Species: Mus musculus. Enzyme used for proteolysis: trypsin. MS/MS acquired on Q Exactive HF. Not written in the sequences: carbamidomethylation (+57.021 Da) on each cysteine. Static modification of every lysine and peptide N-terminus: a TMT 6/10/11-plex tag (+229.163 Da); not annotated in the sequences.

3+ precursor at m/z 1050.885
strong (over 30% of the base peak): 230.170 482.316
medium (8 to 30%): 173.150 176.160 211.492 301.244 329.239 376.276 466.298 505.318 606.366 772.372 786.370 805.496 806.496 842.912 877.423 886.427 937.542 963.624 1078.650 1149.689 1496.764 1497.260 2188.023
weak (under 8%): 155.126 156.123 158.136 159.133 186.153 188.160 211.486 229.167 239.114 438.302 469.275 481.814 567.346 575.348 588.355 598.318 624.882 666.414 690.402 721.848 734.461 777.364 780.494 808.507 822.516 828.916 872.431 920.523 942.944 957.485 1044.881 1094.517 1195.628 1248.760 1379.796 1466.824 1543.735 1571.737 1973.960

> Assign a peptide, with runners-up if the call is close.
{"VHTVRDEECSELSMVADKTEK": "near certain"}

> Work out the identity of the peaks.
{"tag ion": 230.170, "internal HT": 239.114, "a1": 301.244, "b1": 329.239, "y1": 376.276, "a2": 438.302, "b2": 466.298, "b6++": 469.275, "y4++": 482.316, "y2": 505.318, "b3": 567.346, "y6++": 575.348, "y3-H2O": 588.355, "b8++": 598.318, "y3": 606.366, "y7++": 624.882, "b4": 666.414, "y8++": 690.402, "b10++": 721.848, "b11-H2O++": 777.364, "b11++": 786.370, "b5-NH3": 805.496, "b5": 822.516, "b12++": 842.912, "b13-H2O++": 877.423, "b13++": 886.427, "b6-NH3": 920.523, "b6": 937.542, "b14-H2O++": 942.944, "y4": 963.624, "parent-H2O+++": 1044.881, "y5": 1078.650, "b17++": 1094.517, "y6": 1149.689, "b8": 1195.628, "y7": 1248.760, "y8": 1379.796, "y9": 1466.824, "a11": 1543.735, "b11": 1571.737, "b17": 2188.023}

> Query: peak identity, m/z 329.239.
mz=329.239; ion=b1; description=the first residue (V), charge 1+